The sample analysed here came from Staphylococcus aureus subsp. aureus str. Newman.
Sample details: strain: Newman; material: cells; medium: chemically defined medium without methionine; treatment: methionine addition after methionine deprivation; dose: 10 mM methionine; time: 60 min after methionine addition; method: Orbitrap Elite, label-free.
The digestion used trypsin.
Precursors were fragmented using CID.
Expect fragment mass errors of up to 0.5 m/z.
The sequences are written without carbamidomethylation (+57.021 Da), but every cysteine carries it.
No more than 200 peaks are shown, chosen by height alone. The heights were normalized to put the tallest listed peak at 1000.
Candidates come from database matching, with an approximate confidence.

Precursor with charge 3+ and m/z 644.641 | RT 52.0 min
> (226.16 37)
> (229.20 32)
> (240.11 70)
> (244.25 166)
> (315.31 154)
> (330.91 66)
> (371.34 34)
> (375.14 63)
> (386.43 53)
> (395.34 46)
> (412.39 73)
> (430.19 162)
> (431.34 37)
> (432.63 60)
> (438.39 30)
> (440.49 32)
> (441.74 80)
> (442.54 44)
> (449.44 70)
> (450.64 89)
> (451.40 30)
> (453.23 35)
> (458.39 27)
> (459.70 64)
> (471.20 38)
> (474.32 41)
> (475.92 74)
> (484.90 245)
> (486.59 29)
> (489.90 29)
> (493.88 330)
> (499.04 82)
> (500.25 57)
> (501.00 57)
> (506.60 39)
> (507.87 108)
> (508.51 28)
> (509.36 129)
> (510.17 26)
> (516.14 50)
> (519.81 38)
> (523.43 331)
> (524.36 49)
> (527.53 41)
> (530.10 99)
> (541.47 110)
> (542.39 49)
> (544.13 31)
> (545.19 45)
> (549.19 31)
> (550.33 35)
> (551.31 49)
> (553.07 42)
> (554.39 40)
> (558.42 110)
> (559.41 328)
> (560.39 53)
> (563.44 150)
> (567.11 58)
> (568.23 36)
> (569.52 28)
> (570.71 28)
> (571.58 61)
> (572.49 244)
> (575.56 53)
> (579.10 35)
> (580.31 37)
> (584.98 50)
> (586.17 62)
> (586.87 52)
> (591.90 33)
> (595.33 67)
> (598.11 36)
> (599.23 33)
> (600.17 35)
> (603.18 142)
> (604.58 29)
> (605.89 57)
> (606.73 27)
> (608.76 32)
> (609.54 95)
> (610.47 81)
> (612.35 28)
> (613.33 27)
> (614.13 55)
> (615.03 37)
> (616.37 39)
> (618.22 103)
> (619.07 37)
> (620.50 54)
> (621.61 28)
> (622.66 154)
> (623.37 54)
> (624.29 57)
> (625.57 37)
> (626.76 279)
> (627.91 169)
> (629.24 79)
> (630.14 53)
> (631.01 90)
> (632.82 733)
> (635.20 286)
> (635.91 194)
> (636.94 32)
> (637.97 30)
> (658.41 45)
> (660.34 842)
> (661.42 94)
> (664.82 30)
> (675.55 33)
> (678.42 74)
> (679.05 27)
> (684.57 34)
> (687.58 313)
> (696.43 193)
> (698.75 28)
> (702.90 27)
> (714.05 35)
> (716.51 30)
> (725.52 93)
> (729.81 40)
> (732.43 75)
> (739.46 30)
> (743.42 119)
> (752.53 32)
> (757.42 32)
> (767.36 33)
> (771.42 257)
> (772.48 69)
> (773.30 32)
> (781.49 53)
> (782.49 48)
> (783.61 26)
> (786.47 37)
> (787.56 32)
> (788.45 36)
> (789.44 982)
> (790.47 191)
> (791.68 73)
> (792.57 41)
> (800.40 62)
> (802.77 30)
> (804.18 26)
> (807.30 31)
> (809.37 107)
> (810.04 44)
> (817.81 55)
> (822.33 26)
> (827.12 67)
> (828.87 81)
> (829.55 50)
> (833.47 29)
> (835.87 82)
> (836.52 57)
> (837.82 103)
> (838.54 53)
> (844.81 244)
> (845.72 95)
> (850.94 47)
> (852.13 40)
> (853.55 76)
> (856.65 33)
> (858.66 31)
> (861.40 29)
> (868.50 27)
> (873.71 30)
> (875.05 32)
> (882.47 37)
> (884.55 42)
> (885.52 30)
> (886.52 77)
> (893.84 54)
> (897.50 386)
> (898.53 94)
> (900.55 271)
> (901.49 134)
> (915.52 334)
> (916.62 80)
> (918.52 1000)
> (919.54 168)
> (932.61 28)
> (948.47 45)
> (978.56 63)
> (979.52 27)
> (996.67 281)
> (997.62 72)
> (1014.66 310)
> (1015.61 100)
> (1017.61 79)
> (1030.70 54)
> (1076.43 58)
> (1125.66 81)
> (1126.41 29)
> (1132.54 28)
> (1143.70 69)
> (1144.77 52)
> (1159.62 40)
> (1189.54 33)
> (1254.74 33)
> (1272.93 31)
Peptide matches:
1. EKLGISDGDVEETEDAPK (confidence 99%)
Mods: none
Elemental formula: C80H130N20O35
Monoisotopic mass: 1930.9007 Da
Intensity explained: 47%
Bond coverage: 13 of 17
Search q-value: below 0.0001
From protein: Protein RecA (recA, A6QGI4)
Measured neutral mass: 1930.901 Da
Annotation: 918.52 y8, 789.44 y7, 660.34 y6, 897.50 b9-H2O, 915.52 b9, 523.43 b5-H2O, 559.41 y5, 687.58 b13^2, 1014.66 b10, 900.55 y8-H2O, 771.42 y7-H2O, 572.49 b11^2, 844.81 b16^2, 696.43 y13^2, 790.47 y7 isotope, 919.54 y8 isotope, 244.25 y2, 430.19 y4, 315.31 y3, 563.44 b11-H2O^2, 509.36 y9^2, 743.42 b7, 541.47 b5, 507.87 b10^2, 809.37 b15^2, 837.82 y16^2, 1015.61 b10 isotope, 898.53 b9-H2O isotope, 661.42 y6 isotope, 725.52 b7-H2O, 499.04 b10-H2O^2, 1125.66 b11-H2O, 916.62 b9 isotope, 1017.61 y9, 772.48 y7-H2O isotope, 1143.70 b11, 560.39 y5 isotope, 1144.77 b11 isotope, 542.39 b5 isotope, 431.34 y4 isotope, 371.34 b3, 1132.54 y10